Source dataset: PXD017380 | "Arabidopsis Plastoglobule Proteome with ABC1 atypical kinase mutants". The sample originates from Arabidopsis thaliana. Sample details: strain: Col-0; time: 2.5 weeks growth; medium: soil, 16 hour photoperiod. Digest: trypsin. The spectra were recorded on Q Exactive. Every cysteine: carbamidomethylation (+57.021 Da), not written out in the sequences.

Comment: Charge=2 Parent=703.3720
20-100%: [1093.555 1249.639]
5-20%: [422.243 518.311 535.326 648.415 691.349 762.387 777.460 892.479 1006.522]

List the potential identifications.
GVGVSNDEILGFAK (99%)

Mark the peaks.
1093.555 -> y10, 1249.639 -> y12, 422.243 -> y4, 535.326 -> y5, 1006.522 -> y9, 892.479 -> y8, 648.415 -> y6, 777.460 -> y7